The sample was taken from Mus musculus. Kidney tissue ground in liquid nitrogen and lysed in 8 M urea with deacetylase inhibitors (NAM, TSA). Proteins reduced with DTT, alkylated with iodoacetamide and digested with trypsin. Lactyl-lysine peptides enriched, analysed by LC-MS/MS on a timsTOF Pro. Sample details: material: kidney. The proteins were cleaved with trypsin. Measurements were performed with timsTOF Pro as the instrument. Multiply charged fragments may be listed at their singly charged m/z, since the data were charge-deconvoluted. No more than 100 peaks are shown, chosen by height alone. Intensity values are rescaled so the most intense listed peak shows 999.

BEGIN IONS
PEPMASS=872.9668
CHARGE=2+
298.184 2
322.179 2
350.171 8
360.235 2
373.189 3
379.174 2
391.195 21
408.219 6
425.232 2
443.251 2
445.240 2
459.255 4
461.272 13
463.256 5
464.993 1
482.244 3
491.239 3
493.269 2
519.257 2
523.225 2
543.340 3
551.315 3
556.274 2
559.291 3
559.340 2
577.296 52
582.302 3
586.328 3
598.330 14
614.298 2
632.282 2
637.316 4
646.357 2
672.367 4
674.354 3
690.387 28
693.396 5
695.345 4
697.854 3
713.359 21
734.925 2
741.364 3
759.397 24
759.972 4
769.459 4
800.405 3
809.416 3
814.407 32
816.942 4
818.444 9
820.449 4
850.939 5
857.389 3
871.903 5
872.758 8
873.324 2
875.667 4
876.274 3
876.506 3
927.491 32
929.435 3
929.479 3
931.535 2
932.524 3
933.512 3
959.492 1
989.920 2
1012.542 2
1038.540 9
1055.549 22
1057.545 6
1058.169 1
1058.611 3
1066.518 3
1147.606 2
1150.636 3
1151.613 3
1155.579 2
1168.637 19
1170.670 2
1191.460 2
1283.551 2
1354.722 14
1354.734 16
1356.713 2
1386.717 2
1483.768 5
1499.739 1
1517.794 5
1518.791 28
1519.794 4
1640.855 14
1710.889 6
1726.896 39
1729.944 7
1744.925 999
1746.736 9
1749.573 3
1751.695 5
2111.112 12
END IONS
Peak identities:
- b3-H2O, 373.19
- b3, 391.20
- y4, 461.27
- LYK[+58.0055] internal, 463.26
- b4-H2O, 559.29
- b4, 577.30
- y5, 598.33
- b5-H2O, 672.37
- b5, 690.39
- y6-H2O, 695.35
- y6, 713.36
- b12-H2O++, 741.36
- y12++, 759.40
- y7, 814.41
- b6, 818.44
- y8, 927.49
- b7, 931.54
- y9, 1055.55
- b9, 1147.61
- y10-H2O, 1150.64
- y10-NH3, 1151.61
- y10, 1168.64
- y11, 1354.73
- b12, 1499.74
- y12, 1517.79
- parent, 1744.93
Ranked matches:
1. NLYK[+58.0055]IQLTDHTNVK - 0.75